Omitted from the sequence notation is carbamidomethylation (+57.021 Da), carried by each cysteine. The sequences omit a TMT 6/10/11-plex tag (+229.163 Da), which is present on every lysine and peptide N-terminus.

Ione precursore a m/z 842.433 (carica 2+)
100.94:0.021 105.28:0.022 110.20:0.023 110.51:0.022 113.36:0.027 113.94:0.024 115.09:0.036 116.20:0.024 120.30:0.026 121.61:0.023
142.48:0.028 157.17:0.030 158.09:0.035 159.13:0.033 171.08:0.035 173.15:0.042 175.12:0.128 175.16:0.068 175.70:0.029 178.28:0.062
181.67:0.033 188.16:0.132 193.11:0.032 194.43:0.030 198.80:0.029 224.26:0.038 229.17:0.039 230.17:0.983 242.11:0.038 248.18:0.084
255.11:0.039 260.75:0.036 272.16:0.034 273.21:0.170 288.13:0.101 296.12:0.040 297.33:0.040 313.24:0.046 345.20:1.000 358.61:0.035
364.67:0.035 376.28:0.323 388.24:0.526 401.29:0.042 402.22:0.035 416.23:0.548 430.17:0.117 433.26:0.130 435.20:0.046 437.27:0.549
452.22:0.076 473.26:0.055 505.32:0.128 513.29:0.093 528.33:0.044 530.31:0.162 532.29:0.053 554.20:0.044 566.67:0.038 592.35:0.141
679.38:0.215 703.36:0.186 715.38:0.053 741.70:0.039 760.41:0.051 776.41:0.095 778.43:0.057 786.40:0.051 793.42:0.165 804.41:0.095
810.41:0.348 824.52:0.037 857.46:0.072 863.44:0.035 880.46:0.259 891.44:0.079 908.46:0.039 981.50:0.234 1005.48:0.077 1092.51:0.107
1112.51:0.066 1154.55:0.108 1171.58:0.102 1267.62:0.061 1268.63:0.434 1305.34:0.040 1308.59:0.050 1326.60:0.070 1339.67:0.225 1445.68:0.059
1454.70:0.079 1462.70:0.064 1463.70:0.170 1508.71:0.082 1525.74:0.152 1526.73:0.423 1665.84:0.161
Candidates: {"DAPW[+3.9949]TSNSSEK": "highly likely"}
Modifications: oxidation to kynurenine on W4 | Molecular formula: C66[13C]8H116N16[15N]2O26 | Calculated monoisotopic mass: 1682.8517 Da | Share of listed intensity explained: 54% | Backbone bonds with an ion: 10 of 10 | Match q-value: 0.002 | Protein match: Vigilin (Hdlbp, Q8VDJ3) | Protein positions: 1230-1240 | Protein's organism: Mus musculus | Neutral mass: 1682.851 Da
Peak assignments:
  376.28 y1
  505.32 y2
  592.35 y3
  679.38 y4
  793.42 y5
  880.46 y6
  981.50 y7
  1171.58 y8
  1268.63 y9
  1339.67 y10
  345.20 b1
  416.23 b2
  513.29 b3
  703.36 b4
  804.41 b5
  891.44 b6
  1005.48 b7
  1092.51 b8
  1308.59 b10
  1154.55 y8-NH3
  786.40 b5-H2O
  388.24 a2
  863.44 a6
  288.13 int(PW[+3.9949])
  230.17 cleaved tag

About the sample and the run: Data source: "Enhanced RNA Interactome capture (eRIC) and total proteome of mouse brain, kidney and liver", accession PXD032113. Biological source: Mus musculus. Experimental condition: strain: C57BL/6J; genotype: wild type. Digested with trypsin. Spectra from Orbitrap Fusion Lumos.